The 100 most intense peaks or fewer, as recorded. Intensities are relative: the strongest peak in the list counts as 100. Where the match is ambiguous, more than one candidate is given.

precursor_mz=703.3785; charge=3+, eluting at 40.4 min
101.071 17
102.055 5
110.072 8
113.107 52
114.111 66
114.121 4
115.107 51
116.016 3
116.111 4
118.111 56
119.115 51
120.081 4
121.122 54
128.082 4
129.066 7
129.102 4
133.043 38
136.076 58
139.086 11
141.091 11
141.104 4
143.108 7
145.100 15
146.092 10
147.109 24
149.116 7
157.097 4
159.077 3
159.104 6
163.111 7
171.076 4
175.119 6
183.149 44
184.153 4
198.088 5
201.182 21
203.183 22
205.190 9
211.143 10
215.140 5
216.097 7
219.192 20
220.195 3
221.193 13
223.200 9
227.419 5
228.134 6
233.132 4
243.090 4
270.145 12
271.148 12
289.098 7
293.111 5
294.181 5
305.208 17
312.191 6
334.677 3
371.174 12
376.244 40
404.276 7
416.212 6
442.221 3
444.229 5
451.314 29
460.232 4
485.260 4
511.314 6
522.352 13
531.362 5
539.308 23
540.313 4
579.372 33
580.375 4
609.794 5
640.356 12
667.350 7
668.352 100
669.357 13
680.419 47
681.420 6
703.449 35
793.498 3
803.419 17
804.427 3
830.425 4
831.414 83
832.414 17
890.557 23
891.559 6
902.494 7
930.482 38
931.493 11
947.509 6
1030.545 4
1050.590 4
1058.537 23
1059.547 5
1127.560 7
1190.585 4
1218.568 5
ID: (itraq8)-AYEYVQC(cam)PITGAK(itraq8) [high, 99%]
Elemental formula: C81[13C]14H150N22[15N]2O27S
Calculated monoisotopic mass: 2107.1233 Da
Intensity explained: 74%
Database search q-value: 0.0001
Residues whose order the peaks leave open: none
Matched peaks:
  451.314 y1 +K(itraq8)
  522.352 y2 +A
  579.372 y3 +G
  680.419 y4 +T
  793.498 y5 +I
  890.557 y6 +P
  1050.590 y7 +C(cam)
  376.244 b1 +(itraq8)-A
  539.308 b2 +Y
  668.352 b3 +E
  831.414 b4 +Y
  930.482 b5 +V
  1058.537 b6 +Q
  1218.568 b7 +C(cam)
  511.314 a2
  640.356 a3
  803.419 a4
  1030.545 a6
  129.066 int. GA
  159.077 int. TG
  183.149 int. PI-CO
  211.143 int. PI
  228.134 int. VQ
  293.111 int. YE
  294.181 int. PIT-H2O
  312.191 int. PIT
  371.174 int. C(cam)PI
  101.071 imm(Q)
  102.055 imm(E)
  133.043 imm(C(cam))
  136.076 imm(Y)
  305.208 tag ion
  113.107 reporter ion
  114.111 reporter ion
  114.121 reporter ion
  115.107 reporter ion
  116.111 reporter ion
  118.111 reporter ion
  119.115 reporter ion
  121.122 reporter ion
  184.153 int. PI-CO isotope
  540.313 b2 isotope
  580.375 y3 isotope
  669.357 b3 isotope
  681.420 y4 isotope
  804.427 a4 isotope
  832.414 b4 isotope
  891.559 y6 isotope
  931.493 b5 isotope
  1059.547 b6 isotope

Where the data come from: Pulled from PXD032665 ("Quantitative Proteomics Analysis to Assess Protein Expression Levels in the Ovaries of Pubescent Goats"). The analysed material came from Capra hircus. Recorded for this sample: strain: Anhui white goat; material: ovary; itraq mix: prepubertal and pubertal ovaries. Digestion protease: trypsin. Which instrument? Q Exactive HF.